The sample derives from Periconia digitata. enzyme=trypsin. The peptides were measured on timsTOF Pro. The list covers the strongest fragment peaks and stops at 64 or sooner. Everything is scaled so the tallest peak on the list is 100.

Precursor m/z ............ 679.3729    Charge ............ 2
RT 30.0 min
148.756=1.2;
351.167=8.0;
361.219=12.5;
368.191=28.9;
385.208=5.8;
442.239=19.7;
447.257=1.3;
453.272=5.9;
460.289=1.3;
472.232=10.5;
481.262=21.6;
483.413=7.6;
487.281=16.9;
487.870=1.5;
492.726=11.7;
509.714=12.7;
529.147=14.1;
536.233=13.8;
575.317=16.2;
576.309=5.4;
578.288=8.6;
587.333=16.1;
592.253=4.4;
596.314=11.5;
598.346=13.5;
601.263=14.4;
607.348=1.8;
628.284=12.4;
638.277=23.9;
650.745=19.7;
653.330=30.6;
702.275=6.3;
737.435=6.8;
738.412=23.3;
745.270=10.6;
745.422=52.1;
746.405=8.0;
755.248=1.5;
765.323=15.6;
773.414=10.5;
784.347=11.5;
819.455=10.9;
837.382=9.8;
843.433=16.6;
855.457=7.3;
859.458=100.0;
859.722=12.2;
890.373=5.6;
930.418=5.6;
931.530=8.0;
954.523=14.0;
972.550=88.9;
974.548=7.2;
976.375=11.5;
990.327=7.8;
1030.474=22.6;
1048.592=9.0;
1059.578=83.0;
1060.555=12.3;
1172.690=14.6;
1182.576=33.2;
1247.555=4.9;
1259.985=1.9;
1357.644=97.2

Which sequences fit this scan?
{"ANISINGIDVVSR": 0.99}

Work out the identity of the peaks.
- 859.458: y8
- 972.550: y9
- 1059.578: y10
- 745.422: y7
- 653.330: b7-NH3
- 368.191: b4-H2O
- 575.317: y5
- 361.219: y3
- 385.208: internal GIDV
- 460.289: y4

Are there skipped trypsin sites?
Missed sites: 0.

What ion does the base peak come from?
That's y8 at m/z 859.458, in other words the last 8 residues (NGIDVVSR), charge 1+.

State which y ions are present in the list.
y3, y4, y5, y7, y8, y9 and y10.